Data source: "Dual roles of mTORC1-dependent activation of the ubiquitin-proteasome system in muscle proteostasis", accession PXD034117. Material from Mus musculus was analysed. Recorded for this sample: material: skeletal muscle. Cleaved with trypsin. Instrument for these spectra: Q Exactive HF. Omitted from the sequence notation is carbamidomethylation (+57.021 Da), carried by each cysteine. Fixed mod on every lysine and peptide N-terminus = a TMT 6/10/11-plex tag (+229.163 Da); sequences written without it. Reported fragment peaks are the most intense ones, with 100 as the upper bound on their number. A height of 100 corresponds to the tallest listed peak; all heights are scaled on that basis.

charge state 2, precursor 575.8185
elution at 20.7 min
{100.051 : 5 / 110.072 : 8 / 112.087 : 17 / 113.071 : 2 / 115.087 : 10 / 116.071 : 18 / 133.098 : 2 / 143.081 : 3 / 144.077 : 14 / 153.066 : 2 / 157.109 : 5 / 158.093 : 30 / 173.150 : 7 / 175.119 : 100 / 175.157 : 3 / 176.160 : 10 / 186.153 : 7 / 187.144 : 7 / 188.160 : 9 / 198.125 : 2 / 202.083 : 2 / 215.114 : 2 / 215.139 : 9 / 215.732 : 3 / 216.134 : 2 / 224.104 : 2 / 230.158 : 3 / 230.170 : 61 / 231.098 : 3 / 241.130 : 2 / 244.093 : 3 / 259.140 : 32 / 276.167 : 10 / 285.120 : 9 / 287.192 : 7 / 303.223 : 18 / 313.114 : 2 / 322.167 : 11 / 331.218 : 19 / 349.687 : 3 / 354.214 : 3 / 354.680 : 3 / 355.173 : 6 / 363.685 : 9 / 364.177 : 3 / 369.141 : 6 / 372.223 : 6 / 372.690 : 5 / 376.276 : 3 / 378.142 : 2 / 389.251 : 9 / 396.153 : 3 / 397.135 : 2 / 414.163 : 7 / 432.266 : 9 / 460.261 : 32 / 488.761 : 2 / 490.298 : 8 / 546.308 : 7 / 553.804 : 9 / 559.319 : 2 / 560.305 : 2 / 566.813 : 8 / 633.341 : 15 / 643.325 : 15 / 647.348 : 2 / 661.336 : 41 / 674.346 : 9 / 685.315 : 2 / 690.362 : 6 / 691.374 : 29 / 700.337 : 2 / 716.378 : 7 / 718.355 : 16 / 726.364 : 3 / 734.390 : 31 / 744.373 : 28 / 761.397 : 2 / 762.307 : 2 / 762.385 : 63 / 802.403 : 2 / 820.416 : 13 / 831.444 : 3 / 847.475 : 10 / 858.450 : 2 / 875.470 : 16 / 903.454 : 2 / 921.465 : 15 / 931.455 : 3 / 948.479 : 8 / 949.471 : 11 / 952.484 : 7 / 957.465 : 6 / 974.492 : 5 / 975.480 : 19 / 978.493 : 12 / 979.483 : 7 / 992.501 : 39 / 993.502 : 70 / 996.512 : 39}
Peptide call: TENSTLTR - secure, 99%
PTMs: only the fixed ones | Precursor error: +2.8 ppm | Explained intensity: 57% | Bond coverage: 6 of 7 | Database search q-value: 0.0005 | Taxon: Mus musculus | Neutral mass: 1149.622 Da | Residues whose order the peaks leave open: N3-S4
Peaks accounted for:
imm. R-NH3	112.087
y1-H2O	157.109
y1-NH3	158.093
y1	175.119
internal-TL-CO	187.144
internal-NS	202.083
internal-TL	215.139
tag ion	230.170
internal-EN	244.093
y2-NH3	259.140
y2	276.167
a1	303.223
b1	331.218
y3-NH3	372.223
y3	389.251
a2	432.266
b2	460.261
y4	490.298
a3	546.308
y5-H2O	559.319
y5-NH3	560.305
precursor-H2O 2+	566.813
a4	633.341
b4-H2O	643.325
b4	661.336
y6-NH3	674.346
y6	691.374
a5	734.390
b5-H2O	744.373
b5	762.385
y7-H2O	802.403
y7	820.416
a6	847.475
b6	875.470